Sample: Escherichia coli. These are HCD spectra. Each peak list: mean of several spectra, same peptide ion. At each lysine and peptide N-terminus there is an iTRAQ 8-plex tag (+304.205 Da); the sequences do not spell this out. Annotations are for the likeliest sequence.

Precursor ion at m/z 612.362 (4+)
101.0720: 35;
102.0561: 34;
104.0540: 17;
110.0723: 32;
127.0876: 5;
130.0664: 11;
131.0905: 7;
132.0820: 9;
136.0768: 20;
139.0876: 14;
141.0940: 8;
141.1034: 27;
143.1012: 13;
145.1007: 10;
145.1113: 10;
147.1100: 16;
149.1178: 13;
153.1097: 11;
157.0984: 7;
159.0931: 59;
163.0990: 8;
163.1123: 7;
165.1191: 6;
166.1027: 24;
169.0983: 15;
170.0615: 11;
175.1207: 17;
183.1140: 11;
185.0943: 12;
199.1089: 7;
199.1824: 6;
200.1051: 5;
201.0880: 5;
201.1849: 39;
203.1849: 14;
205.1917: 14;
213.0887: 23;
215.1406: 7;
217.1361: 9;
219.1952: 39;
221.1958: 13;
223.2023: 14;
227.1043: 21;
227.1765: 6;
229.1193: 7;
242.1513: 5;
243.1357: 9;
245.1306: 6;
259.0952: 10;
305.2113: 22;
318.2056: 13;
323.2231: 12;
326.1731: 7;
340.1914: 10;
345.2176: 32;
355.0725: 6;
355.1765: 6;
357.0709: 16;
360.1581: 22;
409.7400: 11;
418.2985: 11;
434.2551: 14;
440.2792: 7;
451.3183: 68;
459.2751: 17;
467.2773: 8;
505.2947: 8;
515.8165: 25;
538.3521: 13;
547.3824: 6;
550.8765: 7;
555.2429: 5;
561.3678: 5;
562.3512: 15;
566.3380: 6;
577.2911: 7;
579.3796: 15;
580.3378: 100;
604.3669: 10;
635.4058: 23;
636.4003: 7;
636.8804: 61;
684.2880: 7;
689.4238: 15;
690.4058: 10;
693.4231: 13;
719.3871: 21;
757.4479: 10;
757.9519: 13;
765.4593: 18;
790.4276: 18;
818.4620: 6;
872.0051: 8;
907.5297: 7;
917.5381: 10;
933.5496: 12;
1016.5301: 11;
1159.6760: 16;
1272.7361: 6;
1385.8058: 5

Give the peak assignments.
ion	m/z
b7^2	580.34
y1	451.32
b8^2	636.88
Imm-W	159.09
Imm-Q	101.07
Imm-E	102.06
b3^2	345.22
b6^2	515.82
whole tag	305.21
y3	765.46
b5^2	459.28
b7	1159.68
b3	689.42
y2	579.38
y2-17	562.35
b10^2+i	757.95
b9^2	693.42
y5	933.55
b4^2	409.74
b10^2	757.45
b5	917.54
y5^2	467.28
internal PAW	355.18
b8	1272.74
b4	818.46
y2-18	561.37

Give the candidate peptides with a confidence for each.
RLN[+0.9840]EVIELLQPAWQK (0.99)

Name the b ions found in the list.
b3, b4, b5, b6, b7, b8, b9 and b10.

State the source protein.
Protein YihD (yihD, P0ADP9), residues 5 to 19.

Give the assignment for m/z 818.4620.
m/z 818.4620: b4, the first 4 residues (RLNE), charge 1+.

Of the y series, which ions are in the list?
y1, y2, y3 and y5.